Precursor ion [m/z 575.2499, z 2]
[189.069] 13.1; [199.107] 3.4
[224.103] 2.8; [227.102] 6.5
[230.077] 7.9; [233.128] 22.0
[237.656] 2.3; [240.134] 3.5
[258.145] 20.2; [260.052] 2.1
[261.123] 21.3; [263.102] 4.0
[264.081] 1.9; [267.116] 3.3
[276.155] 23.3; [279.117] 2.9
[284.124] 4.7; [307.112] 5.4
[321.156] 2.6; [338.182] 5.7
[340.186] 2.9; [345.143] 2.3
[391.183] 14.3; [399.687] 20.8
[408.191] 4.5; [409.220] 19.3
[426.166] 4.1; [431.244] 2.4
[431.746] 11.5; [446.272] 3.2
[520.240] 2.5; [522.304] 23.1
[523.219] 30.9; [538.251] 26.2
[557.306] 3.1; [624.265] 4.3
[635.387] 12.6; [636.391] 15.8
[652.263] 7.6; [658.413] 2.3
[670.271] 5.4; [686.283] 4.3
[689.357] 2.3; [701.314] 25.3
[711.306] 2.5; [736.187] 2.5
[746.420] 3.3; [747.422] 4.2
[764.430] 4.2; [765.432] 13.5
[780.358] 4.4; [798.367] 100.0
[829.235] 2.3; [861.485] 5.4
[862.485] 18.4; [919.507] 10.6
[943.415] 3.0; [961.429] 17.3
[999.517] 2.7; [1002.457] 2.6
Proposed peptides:
* GMYPYFDEK | 0.99
Chemical formula: C54H72N10O16S
Calculated mass: 1148.4848 Da
Mass error: +0.3 ppm
Share of listed intensity explained: 60%
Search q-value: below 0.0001
Source protein: L-cysteine S-thiosulfotransferase subunit SoxA (soxA, Q8KDM7)
Protein positions: 115-123
Organism: Chlorobaculum tepidum
Measured neutral mass: 1148.485 Da
Order not shown by the fragments: G1-M2, E8-K9
Peak assignments:
- 798.37: y(6)+
- 523.22: PYFD internal
- 538.25: y(4)+
- 701.31: y(5)+
- 276.16: y(2)+
- 233.13: YP-CO internal
- 261.12: YP internal
- 399.69: y(6)++
- 258.15: y(2)-H2O+
- 961.43: y(7)+
- 391.18: y(3)+
- 189.07: b(2)+
- 652.26: PYFDE internal
- 408.19: PYF internal
- 780.36: y(6)-H2O+
- 426.17: YFD internal
- 263.10: FD internal
- 943.42: y(7)-H2O+
- 520.24: y(4)-H2O+
Another precursor seems to contribute: GGDGPELLAYR, charge 2, m/z 574.29; its peaks: b(3)+ 230.08, y(2)+ 338.18, y(3)+ 409.22, y(4)+ 522.30, y(5)+ 635.39, y(6)+ 764.43, y(7)+ 861.49

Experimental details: Sample species: Chlorobaculum tepidum TLS. The sample: material: whole cell lysate; time: 40 hours post incubation. Digestion was done with trypsin. Method used for fragmentation: HCD.